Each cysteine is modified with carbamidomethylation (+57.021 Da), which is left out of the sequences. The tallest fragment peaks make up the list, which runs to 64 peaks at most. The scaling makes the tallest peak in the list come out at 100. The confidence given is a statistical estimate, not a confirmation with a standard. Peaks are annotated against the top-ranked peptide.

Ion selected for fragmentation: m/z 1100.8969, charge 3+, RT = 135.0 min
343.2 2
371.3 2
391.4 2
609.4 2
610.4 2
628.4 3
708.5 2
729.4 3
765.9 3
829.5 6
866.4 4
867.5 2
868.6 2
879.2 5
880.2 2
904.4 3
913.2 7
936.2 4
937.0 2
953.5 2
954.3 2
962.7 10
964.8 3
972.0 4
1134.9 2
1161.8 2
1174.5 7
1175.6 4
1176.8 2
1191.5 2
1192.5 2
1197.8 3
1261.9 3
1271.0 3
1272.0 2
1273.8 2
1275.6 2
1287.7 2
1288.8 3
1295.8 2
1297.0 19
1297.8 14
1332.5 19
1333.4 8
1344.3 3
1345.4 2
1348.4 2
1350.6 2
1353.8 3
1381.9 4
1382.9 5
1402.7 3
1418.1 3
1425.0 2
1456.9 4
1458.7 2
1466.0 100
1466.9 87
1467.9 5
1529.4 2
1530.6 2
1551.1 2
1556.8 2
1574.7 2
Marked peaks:
609.4  y5
708.5  y6 +V
1174.5  y10
1402.7  y12 +EV
1530.6  y13 +Q
765.9  y13^2
1332.5  y24^2
1381.9  y25^2 +V
1466.0  y27^2 +PA
1551.1  y29^2 +GI
1556.8  b16
829.5  b17^2 +T
1529.4  b29^2
1456.9  y27-H2O^2
343.2  a4
1297.0  y23^2 or b25^2
1175.6  y10 13C
Candidate sequences:
#1 AEGIPAVAPLLQGHDSTLQEVDGMYVAFFPK (0.99)
PTMs: none
Molecular formula: C151H230N36O45S
Theoretical neutral mass: 3299.6537 Da
Precursor error: +4.6 ppm
Intensity explained: 44%
Backbone bonds with an ion: 12 of 30
Species: Bdellovibrio bacteriovorus
Measured neutral mass: 3299.669 Da
Stretches of unproven order: A1-E2, G3-I4, P5-A6, A8-S16, E20-V21, D22-Y25, A27-F29, P30-K31

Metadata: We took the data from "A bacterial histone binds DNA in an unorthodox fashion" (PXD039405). Sample details: organism: Bdellovibrio bacteriovorus; material: cells; extract: sucrose gradient top fraction (soluble cytosolic proteins); method: LTQ Orbitrap Velos, CID, 120 min stepped gradient. Digestion enzyme: trypsin. Spectra were acquired by CID fragmentation. The fragment scans are low resolution (about ±0.5 m/z).